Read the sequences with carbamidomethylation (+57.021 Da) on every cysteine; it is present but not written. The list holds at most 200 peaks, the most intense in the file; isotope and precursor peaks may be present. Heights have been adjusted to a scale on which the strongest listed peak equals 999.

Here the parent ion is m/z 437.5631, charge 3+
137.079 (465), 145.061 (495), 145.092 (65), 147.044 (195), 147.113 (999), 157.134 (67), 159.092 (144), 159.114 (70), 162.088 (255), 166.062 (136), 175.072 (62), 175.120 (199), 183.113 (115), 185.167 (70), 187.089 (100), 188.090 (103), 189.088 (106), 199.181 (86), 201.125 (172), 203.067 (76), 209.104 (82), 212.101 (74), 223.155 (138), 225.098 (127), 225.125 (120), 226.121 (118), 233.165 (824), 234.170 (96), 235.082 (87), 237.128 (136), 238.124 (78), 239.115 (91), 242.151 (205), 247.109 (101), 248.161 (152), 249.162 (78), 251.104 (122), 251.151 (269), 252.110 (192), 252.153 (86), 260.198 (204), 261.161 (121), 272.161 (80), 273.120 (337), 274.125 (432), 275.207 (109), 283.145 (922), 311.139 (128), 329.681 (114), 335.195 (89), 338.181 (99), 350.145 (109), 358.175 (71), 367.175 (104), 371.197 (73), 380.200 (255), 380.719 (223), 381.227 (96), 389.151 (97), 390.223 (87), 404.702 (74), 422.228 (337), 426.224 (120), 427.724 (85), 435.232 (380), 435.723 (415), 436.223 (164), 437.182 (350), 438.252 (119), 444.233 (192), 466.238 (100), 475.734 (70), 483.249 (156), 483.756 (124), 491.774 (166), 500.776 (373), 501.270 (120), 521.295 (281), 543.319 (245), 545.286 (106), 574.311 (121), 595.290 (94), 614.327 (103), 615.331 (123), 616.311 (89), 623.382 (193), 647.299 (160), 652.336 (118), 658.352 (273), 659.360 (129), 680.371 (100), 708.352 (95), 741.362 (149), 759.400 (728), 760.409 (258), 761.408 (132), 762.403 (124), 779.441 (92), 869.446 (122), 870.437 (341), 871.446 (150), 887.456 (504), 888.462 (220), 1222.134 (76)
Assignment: YFIQTHVSSTK (99%)
Chemical formula: C60H91N15O18
Calculated mass: 1309.6667 Da
Cleavages seen: 10 of 10
Residues whose order the peaks leave open: none
Fragment matches:
y1: 147.113
y3-H2O++: 159.092
SS internal: 175.072
ST internal: 189.088
FI-CO internal: 233.165
FI-CO internal isotope: 234.170
TH internal: 239.115
IQ internal: 242.151
y2: 248.161
FI internal: 261.161
a2: 283.145
b2: 311.139
y6++: 329.681
y3: 335.195
THV internal: 338.181
QTH internal: 367.175
y7-H2O++: 371.197
y7++: 380.200
y4: 422.228
y8-H2O++: 435.232
y8-NH3++: 435.723
y8-NH3++ isotope: 436.223
y8++: 444.233
QTHV internal: 466.238
y9-H2O++: 491.774
y9++: 500.776
y5: 521.295
y10++: 574.311
y6: 658.352
y6 isotope: 659.360
y7: 759.400
y7 isotope: 760.409
y7 2nd isotope: 761.408
y8-H2O: 869.446
y8-NH3: 870.437
y8-NH3 isotope: 871.446
y8: 887.456
y8 isotope: 888.462

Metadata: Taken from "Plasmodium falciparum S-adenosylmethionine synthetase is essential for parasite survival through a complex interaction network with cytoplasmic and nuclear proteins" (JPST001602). The sample: organism: Plasmodium falciparum; strain: NF54; extract: streptavidin pull-down of biotinylated proteins; method: nanoLC-MS/MS Orbitrap Exploris 480 DDA positive mode. Proteins were subjected to digestion with trypsin. The experiment used HCD for fragmentation.